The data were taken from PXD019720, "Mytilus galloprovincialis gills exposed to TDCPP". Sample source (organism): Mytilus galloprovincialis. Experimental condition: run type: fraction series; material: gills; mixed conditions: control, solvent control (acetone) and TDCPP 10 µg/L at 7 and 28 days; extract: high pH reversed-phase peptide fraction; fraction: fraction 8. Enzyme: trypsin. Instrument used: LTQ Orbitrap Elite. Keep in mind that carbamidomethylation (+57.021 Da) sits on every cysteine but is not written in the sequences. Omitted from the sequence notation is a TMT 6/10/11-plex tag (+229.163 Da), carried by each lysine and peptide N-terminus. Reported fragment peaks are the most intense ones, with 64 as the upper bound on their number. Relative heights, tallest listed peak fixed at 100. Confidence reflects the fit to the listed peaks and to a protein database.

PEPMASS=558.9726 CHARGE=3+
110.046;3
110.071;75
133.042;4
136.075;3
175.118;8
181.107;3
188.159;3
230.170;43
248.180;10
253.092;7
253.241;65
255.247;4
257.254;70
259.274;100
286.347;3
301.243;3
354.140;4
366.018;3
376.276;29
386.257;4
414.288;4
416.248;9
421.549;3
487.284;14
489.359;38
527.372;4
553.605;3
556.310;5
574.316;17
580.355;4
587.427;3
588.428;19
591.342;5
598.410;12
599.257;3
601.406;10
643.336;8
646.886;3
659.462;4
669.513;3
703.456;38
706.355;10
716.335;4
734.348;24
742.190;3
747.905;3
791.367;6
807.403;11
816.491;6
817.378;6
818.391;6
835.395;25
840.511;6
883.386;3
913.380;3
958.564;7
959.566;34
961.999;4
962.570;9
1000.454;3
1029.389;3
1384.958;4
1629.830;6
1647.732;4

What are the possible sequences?
WASCTHDVIK
Match confidence: very high, 99%
Lower-ranked matches: none in contention

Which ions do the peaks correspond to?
{"immonium H": 110.07, "immonium C(cam)": 133.04, "whole tag": 230.17, "THD internal": 354.14, "y1": 376.28, "b1": 416.25, "b2": 487.28, "y2": 489.36, "b3-H2O": 556.31, "b3": 574.32, "y3": 588.43, "y4": 703.46, "a4": 706.36, "b4-H2O": 716.34, "b4": 734.35, "a5": 807.40, "b5-H2O": 817.38, "b5": 835.40, "y5": 840.51}

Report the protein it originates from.
Uncharacterized protein (MGAL_10B080421, A0A8B6HF91), residues 158 to 167.